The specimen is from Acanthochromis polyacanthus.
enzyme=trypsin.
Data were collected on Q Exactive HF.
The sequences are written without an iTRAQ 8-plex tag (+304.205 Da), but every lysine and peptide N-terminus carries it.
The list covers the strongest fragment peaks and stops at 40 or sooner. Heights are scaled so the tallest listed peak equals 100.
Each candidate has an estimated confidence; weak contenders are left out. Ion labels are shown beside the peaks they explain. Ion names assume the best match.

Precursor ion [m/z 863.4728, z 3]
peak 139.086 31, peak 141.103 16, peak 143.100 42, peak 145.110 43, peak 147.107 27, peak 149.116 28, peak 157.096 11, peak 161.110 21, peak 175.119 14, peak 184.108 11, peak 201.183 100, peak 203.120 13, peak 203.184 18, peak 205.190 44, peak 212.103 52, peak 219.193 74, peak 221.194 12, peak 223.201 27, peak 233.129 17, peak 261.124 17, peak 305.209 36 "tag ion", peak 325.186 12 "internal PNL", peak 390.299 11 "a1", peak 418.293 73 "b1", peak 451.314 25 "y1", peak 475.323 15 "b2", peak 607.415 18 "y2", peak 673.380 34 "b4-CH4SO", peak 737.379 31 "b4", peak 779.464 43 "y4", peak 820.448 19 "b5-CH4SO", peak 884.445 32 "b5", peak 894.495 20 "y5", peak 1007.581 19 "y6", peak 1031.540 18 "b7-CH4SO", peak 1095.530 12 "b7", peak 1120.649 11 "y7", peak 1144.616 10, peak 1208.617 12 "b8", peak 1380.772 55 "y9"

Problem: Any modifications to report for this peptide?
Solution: Yes. To report: oxidation on M3.

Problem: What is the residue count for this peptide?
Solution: It contains 17 residues.

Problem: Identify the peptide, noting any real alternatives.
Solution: {"LGM[+15.9949]DFPNLPYLIDGDRK": "almost certain, 99%"}

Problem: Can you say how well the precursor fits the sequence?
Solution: With a calculated m/z of 863.4716, the error comes to +1.4 ppm.

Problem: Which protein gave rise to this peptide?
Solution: glutathione transferase (A0A3Q1EE70), residues 180 to 196.

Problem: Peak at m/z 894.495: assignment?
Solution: m/z: 894.495 | Ion: y5 | Description: the last 5 residues (DGDRK), charge 1+